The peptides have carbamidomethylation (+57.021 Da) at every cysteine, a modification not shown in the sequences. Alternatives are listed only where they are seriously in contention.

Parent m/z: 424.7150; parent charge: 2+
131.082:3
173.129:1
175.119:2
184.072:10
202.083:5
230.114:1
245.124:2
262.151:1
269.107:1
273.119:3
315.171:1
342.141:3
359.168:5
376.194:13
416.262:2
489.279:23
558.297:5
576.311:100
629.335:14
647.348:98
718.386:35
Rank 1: (+43.01)-SAASLNSR, 85%
Modifications: carbamylation on the N-terminus
Molecular formula: C32H57N13O14
Monoisotopic mass: 847.4148 Da
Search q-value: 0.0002
Precursor neutral mass: 847.415 Da
Order not shown by the fragments: none
Fragment matches: 175.119 (y1) | 184.072 (b2-H2O) | 202.083 (b2) | 230.114 (int. AAS) | 245.124 (a3) | 262.151 (y2) | 273.119 (b3) | 315.171 (y6-H2O^2) | 342.141 (b4-H2O) | 359.168 (y3-NH3) | 376.194 (y3) | 489.279 (y4) | 558.297 (y5-H2O) | 576.311 (y5) | 629.335 (y6-H2O) | 647.348 (y6) | 718.386 (y7)

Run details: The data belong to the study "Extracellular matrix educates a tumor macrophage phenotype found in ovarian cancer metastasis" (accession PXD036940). The biological source of the sample is Homo sapiens. The study asks whether the tumor extracellular matrix directly educates tumor-associated macrophage phenotypes in ovarian cancer omental metastasis. Patient metastatic tissues were decellularized, and their ECM composition was profiled by ECM-focused proteomics; these profiles were grouped into ECM composition groups and related to disease score and immune cell counts. Monocytes were then cultured on the decellularized tissues. The sample: clinical group: ovarian cancer metastasis; extract: ECM enrichment, urea solubilization, trypsin digest. Protease for the digest: trypsin. The measurements were made on Q Exactive.